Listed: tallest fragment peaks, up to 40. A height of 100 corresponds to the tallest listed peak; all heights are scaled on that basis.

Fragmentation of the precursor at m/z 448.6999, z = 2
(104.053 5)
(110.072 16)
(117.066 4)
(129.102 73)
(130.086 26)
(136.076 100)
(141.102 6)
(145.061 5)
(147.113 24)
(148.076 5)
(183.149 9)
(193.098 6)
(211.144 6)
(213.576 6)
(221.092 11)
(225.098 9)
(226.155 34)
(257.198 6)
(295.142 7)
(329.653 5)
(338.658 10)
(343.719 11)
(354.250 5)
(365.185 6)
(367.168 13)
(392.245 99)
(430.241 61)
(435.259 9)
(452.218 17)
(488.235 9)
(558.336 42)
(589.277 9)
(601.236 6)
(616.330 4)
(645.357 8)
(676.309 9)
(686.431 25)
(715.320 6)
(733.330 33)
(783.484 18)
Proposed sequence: YGSHSSMK
Estimated confidence: near certain
Modified residues: none
Chemical formula: C37H57N11O13S
Explained intensity: 52%
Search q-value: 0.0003
Neutral mass: 895.385 Da
Residues whose order the peaks leave open: S6-M7
Peak annotations: 104.05 imm(M); 110.07 imm(H); 117.07 int GS-CO; 129.10 y_1-H2O; 130.09 y_1-NH3; 136.08 imm(Y); 145.06 int GS; 147.11 y_1; 193.10 a_2; 221.09 b_2; 225.10 int SH; 295.14 y_5²⁺; 329.65 y_6-H2O²⁺; 338.66 y_6²⁺; 365.19 y_3; 367.17 y_7²⁺; 452.22 y_4; 589.28 y_5; 601.24 b_6-H2O; 676.31 y_6; 715.32 y_7-H2O; 733.33 y_7

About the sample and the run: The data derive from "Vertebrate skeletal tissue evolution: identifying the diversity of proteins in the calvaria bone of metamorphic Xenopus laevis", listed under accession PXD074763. Taxonomy: Xenopus laevis. Conditions of this sample: material: calvaria bone (frontoparietal); time: stage NF60 (metamorphic tadpole). The sample was digested using trypsin. MS2 spectra: HCD, acquired on Q Exactive HF-X.